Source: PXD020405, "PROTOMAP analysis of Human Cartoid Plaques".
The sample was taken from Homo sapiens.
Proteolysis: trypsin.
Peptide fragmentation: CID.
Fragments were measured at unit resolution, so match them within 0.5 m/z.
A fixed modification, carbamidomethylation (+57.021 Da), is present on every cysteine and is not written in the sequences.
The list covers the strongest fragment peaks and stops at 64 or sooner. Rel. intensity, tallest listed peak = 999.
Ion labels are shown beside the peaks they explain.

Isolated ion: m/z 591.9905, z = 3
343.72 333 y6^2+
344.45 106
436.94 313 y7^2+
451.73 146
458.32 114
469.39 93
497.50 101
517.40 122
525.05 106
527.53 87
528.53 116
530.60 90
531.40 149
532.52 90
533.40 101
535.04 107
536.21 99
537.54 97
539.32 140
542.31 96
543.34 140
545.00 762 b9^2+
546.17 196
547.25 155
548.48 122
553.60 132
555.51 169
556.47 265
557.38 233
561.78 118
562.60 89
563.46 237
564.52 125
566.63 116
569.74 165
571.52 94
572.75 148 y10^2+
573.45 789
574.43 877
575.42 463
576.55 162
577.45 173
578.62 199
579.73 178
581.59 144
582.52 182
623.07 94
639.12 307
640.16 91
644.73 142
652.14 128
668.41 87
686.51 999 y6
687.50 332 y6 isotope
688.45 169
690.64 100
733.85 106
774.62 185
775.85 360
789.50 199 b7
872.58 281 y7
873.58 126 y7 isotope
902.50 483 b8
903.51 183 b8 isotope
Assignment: FICPLTGLWPIN[Deamidated]TLK
Probability: 45%
Also possible: something else, 55%